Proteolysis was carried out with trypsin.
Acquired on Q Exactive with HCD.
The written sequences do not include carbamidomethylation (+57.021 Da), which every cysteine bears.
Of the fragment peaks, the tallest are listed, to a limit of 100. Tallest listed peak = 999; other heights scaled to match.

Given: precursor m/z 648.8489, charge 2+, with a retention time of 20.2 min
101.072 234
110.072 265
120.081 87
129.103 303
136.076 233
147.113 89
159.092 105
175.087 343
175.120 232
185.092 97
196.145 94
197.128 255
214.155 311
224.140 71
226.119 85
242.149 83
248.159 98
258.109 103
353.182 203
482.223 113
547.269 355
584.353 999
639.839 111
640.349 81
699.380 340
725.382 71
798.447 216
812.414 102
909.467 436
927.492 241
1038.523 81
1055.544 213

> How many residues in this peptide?
A total of 12 residues.

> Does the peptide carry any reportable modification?
The answer is no.

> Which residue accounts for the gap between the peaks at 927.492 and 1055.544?
Gap: 128.052 | Match: glutamine (Q) | Residue mass: 128.059

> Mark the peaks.
175.12 y1
584.35 y6
699.38 y7
927.49 y9
1055.54 y10
242.15 b2
909.47 b8
1038.52 y10-NH3
224.14 b2-H2O
353.18 b3-NH3
101.07 a1
214.16 a2
639.84 parent-H2O++
197.13 internal PV

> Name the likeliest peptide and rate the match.
QLQDIDPVAAAR
Confidence: 99%

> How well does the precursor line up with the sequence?
The mass error is -0.1 ppm, as the calculated m/z is 648.8490.

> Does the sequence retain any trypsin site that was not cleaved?
It has none.

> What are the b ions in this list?
b2 and b8.